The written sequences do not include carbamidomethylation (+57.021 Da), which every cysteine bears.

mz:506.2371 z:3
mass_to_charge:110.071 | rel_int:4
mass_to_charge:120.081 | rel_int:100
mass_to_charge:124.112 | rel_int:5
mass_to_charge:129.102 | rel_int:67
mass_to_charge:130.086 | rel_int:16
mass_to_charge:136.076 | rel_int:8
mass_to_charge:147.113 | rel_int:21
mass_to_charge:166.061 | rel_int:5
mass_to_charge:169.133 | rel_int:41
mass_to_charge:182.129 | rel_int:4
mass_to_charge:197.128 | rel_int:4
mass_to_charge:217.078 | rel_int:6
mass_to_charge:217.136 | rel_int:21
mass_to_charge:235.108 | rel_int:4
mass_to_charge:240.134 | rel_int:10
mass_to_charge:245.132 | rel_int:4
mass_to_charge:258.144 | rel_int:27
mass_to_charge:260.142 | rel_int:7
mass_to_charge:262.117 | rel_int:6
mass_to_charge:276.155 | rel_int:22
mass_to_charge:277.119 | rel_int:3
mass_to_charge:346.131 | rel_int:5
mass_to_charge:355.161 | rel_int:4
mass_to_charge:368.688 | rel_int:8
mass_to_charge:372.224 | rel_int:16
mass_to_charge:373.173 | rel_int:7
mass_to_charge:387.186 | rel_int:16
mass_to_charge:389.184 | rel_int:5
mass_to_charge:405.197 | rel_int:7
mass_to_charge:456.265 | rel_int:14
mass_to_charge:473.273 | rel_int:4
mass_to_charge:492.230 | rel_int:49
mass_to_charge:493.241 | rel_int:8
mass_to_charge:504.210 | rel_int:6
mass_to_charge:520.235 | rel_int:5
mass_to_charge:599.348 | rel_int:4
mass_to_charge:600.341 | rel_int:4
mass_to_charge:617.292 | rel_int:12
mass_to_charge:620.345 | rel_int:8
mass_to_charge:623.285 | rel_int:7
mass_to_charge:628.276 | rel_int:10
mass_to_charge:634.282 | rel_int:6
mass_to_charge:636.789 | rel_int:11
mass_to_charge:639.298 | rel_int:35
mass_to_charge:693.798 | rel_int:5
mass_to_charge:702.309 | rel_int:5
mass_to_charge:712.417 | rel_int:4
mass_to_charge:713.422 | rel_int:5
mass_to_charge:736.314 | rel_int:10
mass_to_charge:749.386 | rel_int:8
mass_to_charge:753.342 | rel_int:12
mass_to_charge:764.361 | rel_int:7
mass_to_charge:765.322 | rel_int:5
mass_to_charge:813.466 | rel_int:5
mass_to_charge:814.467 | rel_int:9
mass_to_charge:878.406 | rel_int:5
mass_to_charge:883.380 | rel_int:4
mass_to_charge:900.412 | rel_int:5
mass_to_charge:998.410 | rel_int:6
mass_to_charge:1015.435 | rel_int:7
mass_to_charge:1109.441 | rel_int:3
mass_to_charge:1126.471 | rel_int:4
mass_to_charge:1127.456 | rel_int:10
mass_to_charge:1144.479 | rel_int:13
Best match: LMKEDFNFSEEK, probability 0.99
Precursor mass error: -1.4 ppm
Share of listed intensity explained: 72%
Cleavages seen: 11 of 11
Neutral mass: 1515.689 Da
Residues whose order the peaks leave open: none
Interpreted peaks:
- immonium F, 120.081
- y1-H2O, 129.102
- y1-NH3, 130.086
- y1, 147.113
- a2, 217.136
- internal-FS, 235.108
- b2, 245.132
- y2-H2O, 258.144
- internal-MK, 260.142
- internal-FN, 262.117
- y2, 276.155
- internal-KED-H2O, 355.161
- internal-KED, 373.173
- y3-H2O, 387.186
- internal-MKE, 389.184
- y3, 405.197
- y4, 492.230
- internal-MKED, 504.210
- b5, 617.292
- y10-NH3(2+), 628.276
- y10(2+), 636.789
- y5, 639.298
- y11-NH3(2+), 693.798
- y11(2+), 702.309
- y6-NH3, 736.314
- y6, 753.342
- b6, 764.361
- b7, 878.406
- y7-NH3, 883.380
- y7, 900.412
- y8-NH3, 998.410
- y8, 1015.435
- y9-H2O, 1126.471
- y9-NH3, 1127.456
- y9, 1144.479

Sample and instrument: The sample comes from Segatella baroniae B14. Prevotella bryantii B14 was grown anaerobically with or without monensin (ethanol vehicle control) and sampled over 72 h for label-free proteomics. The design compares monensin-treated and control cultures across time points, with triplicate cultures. The sample: strain: B14; material: cells; medium: M2-B. The proteins had been digested by trypsin. Acquired on Q Exactive HF with HCD.